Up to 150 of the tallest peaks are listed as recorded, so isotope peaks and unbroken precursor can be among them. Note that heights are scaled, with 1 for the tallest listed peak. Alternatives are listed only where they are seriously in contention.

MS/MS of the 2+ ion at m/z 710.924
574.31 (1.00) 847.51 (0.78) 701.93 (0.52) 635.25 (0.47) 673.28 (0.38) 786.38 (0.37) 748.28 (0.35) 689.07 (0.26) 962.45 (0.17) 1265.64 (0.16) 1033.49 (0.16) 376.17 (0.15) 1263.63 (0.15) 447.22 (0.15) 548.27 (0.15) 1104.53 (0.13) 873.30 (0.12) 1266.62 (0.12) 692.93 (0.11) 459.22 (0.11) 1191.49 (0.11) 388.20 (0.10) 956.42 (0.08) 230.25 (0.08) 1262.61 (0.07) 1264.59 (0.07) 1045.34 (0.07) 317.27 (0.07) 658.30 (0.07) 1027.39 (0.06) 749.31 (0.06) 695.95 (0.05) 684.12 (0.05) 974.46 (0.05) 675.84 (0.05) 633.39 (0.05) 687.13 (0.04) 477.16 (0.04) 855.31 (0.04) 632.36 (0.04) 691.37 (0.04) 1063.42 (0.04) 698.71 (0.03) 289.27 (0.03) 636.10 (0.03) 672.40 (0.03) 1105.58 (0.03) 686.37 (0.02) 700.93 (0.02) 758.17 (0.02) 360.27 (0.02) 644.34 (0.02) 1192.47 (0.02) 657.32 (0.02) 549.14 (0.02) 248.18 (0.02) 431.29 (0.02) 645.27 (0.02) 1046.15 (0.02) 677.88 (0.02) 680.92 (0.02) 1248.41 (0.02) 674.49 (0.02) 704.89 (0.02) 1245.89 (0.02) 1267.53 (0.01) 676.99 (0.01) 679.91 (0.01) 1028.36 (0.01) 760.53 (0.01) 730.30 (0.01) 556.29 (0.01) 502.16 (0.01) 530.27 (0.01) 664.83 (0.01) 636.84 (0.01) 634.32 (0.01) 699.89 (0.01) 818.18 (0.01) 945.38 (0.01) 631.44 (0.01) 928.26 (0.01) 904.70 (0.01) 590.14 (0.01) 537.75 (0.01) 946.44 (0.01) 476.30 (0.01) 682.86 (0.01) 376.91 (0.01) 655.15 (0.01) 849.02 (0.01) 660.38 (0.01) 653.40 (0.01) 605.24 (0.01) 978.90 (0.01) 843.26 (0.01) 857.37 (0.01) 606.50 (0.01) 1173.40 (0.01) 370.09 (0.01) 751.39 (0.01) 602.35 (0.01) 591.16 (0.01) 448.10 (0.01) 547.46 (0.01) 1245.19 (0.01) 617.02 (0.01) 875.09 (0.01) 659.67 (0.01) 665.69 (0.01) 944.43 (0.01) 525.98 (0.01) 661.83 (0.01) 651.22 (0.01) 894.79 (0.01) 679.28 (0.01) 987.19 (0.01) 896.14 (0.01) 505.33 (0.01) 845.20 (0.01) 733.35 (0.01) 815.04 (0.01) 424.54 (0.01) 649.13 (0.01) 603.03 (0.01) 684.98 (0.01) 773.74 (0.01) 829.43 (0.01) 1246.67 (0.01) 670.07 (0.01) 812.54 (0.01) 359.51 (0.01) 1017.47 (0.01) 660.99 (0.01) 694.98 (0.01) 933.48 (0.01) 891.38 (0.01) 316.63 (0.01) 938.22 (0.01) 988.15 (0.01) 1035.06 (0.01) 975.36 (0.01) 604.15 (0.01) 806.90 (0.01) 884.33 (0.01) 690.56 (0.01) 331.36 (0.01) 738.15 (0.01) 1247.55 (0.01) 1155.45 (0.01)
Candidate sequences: {"[TMT6plex]-SAADVISTAK[TMT6plex]": "99%"}
Monoisotopic mass: 1419.8339 Da
Explained intensity: 67%
Cleavages seen: 9 of 9
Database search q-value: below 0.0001
Protein match: 480-kDa ankyrinG (Ank3, W6PPR4)
Location: 1683-1692
Residues whose order the peaks leave open: none
Identified fragments: 376.17 is y_1; 447.22 is y_2; 548.27 is y_3; 635.25 is y_4; 748.28 is y_5; 847.51 is y_6; 962.45 is y_7; 1033.49 is y_8; 1104.53 is y_9; 388.20 is b_2; 459.22 is b_3; 574.31 is b_4; 673.28 is b_5; 786.38 is b_6; 873.30 is b_7; 974.46 is b_8; 1045.34 is b_9; 855.31 is b_7-H2O; 956.42 is b_8-H2O; 1027.39 is b_9-H2O; 360.27 is a_2; 701.93 is precursor-H2O²⁺; 448.10 is y_2 isotope; 549.14 is y_3 isotope; 636.10 is y_4 isotope; 749.31 is y_5 isotope; 975.36 is b_8 isotope; 1028.36 is b_9-H2O isotope; 1046.15 is b_9 isotope; 1105.58 is y_9 isotope

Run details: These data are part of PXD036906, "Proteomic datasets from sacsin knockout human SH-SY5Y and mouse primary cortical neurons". Derived from Mus musculus. The protease here was trypsin. MS2 fragmentation method: CID. MS2 resolution: low (0.5 m/z tolerance).